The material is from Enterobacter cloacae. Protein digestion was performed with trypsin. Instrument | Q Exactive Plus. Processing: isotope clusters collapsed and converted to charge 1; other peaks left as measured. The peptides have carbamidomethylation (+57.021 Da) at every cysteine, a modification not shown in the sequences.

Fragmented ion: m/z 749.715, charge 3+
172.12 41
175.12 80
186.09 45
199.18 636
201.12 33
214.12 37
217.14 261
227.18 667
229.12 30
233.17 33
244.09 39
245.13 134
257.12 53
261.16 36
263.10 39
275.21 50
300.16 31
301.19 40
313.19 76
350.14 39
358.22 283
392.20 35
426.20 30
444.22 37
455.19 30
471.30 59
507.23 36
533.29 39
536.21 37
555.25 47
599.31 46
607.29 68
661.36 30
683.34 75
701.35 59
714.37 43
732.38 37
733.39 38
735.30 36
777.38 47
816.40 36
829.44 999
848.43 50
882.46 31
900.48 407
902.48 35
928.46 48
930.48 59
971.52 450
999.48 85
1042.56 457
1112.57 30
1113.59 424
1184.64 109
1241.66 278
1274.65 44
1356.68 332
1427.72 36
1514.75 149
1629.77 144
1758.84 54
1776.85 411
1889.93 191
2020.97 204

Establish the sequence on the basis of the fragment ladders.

Precursor at m/z 749.715 and 3+, hence neutral mass 2246.123 Da.

y series from the C-terminal end, starting value H2O + H+ (19.018):
y2 275.21: +256.19 = perhaps K + K
y4 533.29: +258.08 = perhaps E + E
y5 661.36: +128.07 = Q
y6 732.38: +71.02 = A
y7 829.44: +97.06 = P
y8 900.48: +71.04 = A
y9 971.52: +71.04 = A
y10 1042.56: +71.04 = A
y11 1113.59: +71.03 = A
y12 1184.64: +71.05 = A
y13 1241.66: +57.02 = G
y14 1356.68: +115.02 = D
y15 1427.72: +71.04 = A
y16 1514.75: +87.03 = S
y17 1629.77: +115.02 = D
y18 1776.85: +147.08 = F
y19 1889.93: +113.08 = L/I
y20 2020.97: +131.04 = M
MH+ - last y ion: 226.16 = perhaps L/I + L/I

The b series goes from the N-terminus, and its starting value is a proton (1.007):
b2 227.18: +226.17 = perhaps L/I + L/I
b3 358.22: +131.04 = M
b4 471.30: +113.08 = L/I

Together the steps give [226.17 Da]MLFDSADGAAAAAPAQ[258.08 Da][256.19 Da], with each open stretch written as its mass. Any L could be I.

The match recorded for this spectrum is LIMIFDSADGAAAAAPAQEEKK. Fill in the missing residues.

Gap 226.17 -> LI (226.168)
Gap 258.08 -> EE (258.085)
Gap 256.19 -> KK (256.190)
Whole peptide: calculated 2246.125 Da, measured 2246.123.

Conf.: firm, 99%
Fragment annotation: a2 = 199.18, internal AAA = 214.12, internal IM-28 = 217.14, b2 = 227.18, internal IF-28 = 233.17, internal ADG = 244.09, internal IM = 245.13, internal IF = 261.16, internal FD = 263.10, y2 = 275.21, internal FDS = 350.14, b3 = 358.22, internal MIF = 392.20, internal PAQE = 426.20, b4 = 471.30, y4 = 533.29, y5 = 661.36, internal PAQEEK = 683.34, y6 = 732.38, y7 = 829.44, y8 = 900.48, y9 = 971.52, y10 = 1042.56, y11 = 1113.59, y12 = 1184.64, y13 = 1241.66, y14 = 1356.68, y15 = 1427.72, y16 = 1514.75, y17 = 1629.77, y18-18 = 1758.84, y18 = 1776.85, y19 = 1889.93, y20 = 2020.97